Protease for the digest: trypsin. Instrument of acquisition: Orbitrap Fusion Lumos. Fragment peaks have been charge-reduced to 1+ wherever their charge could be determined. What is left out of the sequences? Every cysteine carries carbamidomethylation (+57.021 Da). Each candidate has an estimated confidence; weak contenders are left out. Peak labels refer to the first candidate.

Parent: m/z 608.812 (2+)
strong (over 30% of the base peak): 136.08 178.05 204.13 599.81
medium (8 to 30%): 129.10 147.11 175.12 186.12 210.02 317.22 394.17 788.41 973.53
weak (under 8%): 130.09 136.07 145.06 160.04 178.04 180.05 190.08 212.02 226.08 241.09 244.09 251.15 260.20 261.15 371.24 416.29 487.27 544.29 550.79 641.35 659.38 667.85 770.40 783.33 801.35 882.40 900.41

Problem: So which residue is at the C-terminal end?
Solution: Lysine, i.e. K.

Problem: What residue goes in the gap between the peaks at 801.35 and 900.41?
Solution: Delta = 99.06; match: valine (V) (residue mass 99.07).

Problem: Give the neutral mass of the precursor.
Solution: First m/z − 1.00728, then × 2: 1215.609 Da.

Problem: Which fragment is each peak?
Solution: 204.13 [y2]; 599.81 [prec-H2O^2]; 129.10 [y1-H2O]; 317.22 [y3]; 147.11 [y1]; 788.41 [y7]; 186.12 [y2-H2O]; 973.53 [y9]; 544.29 [y10^2]; 487.27 [y9^2]; 130.09 [y1-NH3]; 770.40 [y7-H2O]; 226.08 [b2-H2O]; 801.35 [b7]; 244.09 [b2]; 900.41 [b8]; 882.40 [b8-H2O]; 416.29 [y4]; 783.33 [b7-H2O]

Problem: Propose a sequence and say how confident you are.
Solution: ENGKEENVLGK
Estimated confidence: high, 99%

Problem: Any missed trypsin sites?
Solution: Missed cleavage count: 1; located after K4.